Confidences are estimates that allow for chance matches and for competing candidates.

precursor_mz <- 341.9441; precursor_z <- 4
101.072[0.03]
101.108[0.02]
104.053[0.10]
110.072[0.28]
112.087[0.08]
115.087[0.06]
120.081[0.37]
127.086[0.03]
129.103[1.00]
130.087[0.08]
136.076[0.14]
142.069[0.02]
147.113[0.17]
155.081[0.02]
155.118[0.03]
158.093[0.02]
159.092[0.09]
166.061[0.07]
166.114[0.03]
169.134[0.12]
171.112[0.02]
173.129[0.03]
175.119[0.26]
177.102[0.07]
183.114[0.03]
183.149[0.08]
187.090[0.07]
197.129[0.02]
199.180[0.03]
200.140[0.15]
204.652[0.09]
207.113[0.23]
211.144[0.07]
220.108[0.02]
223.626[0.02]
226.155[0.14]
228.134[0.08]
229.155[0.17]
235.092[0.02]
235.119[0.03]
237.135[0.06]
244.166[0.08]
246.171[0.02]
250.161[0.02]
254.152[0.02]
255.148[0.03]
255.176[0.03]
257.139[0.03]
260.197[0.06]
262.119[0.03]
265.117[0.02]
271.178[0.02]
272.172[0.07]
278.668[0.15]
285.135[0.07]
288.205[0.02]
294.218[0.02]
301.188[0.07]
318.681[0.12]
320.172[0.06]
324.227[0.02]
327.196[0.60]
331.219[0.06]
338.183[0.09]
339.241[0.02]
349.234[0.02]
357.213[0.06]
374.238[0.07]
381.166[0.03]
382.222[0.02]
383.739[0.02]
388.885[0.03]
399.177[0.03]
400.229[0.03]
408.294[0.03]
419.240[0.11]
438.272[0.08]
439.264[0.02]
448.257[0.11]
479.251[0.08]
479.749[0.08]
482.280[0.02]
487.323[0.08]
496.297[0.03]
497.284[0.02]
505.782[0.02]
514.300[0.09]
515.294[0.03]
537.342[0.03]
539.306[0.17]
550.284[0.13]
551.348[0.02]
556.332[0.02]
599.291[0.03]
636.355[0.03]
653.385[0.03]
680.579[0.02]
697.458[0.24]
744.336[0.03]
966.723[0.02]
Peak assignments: 175.119 y1 +R; 272.172 y2 +P; 250.161 y4++ +AR; 556.332 y5 +G; 278.668 y5++; 653.385 y6 +P; 327.196 y6++; 383.739 y7++ +L; 388.885 y10+++ +HFN; 338.183 b3 +TVH; 599.291 b5 +FN; 158.093 y1-NH3; 255.148 y2-NH3; 482.280 y4-NH3; 539.306 y5-NH3; 636.355 y6-NH3; 318.681 y6-NH3++; 505.782 y9-NH3++; 183.114 b2-H2O; 320.172 b3-H2O; 173.129 a2; 382.222 int. PGAR; 399.177 int. HFN; 110.072 immonium H; 112.087 immonium R-NH3; 120.081 immonium F
Best candidate: TVHFNLPGARPR
Estimated confidence: confident
Also possible: nothing close
Molecular formula: C61H97N21O15 | Theoretical neutral mass: 1363.7473 Da | Precursor mass error: -0.0 ppm | Protein: Trehalose phosphate synthase (NCU00793, Q7SFT8) | Neutral mass: 1363.747 Da | Residues whose order the peaks leave open: T1-V2, F4-N5, A9-R10

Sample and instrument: Source organism: Neurospora crassa. Conditions of this sample: strain: FGSC 2489; genotype: wild type; medium: Vogel's salts, pre-grown on 2% sucrose; treatment: D-galacturonic acid + L-rhamnose; dose: 1 mM each; time: 2 minute. The digesting enzyme was trypsin. For these measurements the instrument was Q Exactive.